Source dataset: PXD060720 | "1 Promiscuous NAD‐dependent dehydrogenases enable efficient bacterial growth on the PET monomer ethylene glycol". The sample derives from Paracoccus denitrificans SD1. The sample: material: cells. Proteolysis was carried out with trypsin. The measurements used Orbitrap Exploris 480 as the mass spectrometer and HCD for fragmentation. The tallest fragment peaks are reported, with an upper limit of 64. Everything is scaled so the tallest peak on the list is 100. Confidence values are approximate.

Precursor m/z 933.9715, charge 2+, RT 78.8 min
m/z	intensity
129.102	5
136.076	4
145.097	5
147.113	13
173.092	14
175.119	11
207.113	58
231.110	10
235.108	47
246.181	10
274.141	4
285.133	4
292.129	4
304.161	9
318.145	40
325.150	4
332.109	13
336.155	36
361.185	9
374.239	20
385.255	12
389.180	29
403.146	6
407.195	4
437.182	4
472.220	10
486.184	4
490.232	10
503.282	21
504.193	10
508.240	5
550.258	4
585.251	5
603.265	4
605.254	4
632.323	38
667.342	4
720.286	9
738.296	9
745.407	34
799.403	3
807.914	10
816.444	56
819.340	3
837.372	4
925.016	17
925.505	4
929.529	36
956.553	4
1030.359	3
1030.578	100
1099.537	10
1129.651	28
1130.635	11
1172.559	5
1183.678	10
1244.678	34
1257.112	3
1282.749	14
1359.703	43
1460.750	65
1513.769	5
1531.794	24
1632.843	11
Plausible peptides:
  SFTATDDVTLAIEEGAVK | very strong, 99%
Modified residues: none
Chemical formula: C81H131N19O31
Intensity explained: 81%
Protein match: Large ribosomal subunit protein uL6 (rplF, A1B042)
Observed mass: 1865.928 Da
Residues the ladder does not order: S1-F2, G15-A16
Ions assigned: 129.102 = y1-H2O | 145.097 = int(TA-CO) | 147.113 = y1 | 173.092 = int(TA) | 207.113 = a2 | 235.108 = b2 | 246.181 = y2 | 274.141 = int(TAT) | 318.145 = b3-H2O | 332.109 = int(TDD) | 336.155 = b3 | 374.239 = y4 | 389.180 = b4-H2O | 403.146 = int(ATDD) | 407.195 = b4 | 490.232 = b5-H2O | 503.282 = y5 | 508.240 = b5 | 605.254 = b6-H2O | 632.323 = y6 | 720.286 = b7-H2O | 738.296 = b7 | 745.407 = y7 | 807.914 = y16-H2O²⁺ | 816.444 = y8 | 837.372 = b8 | 929.529 = y9 | 1030.578 = y10 | 1129.651 = y11 | 1244.678 = y12 | 1359.703 = y13 | 1460.750 = y14 | 1513.769 = y15-H2O | 1531.794 = y15 | 1632.843 = y16